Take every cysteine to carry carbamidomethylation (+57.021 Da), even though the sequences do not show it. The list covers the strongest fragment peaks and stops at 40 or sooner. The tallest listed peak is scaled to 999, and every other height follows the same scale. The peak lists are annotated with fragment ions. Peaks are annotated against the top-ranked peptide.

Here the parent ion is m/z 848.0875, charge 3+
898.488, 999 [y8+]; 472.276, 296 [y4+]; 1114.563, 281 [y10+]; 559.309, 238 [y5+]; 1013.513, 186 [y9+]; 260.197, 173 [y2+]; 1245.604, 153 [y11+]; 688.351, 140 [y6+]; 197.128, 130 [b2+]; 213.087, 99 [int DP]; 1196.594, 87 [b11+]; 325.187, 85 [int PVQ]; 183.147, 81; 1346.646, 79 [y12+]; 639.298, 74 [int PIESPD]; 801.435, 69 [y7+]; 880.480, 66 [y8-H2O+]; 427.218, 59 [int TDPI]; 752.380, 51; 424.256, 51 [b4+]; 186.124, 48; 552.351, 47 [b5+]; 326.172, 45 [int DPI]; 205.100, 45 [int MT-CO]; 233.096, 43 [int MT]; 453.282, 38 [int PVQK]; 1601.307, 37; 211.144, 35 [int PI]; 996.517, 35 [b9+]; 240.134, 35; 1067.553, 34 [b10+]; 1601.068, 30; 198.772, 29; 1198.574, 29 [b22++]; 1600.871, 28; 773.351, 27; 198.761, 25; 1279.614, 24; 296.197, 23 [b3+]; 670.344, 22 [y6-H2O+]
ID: VPVQKPMTDAETMTDPIESPDIK
Probability correct: 99%
Modifications: none
Formula: C109H180N26O39S2
Mass error: +2.5 ppm
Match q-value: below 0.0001
Source protein: TMF_TATA_bd domain-containing protein (A0A3Q0KU06)
Protein positions: 394-416

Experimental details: Material from Schistosoma mansoni was analysed. Sample details: material: esophageal fragment; time: adult, 45 days after mouse infection. Enzymatic digestion was performed using trypsin.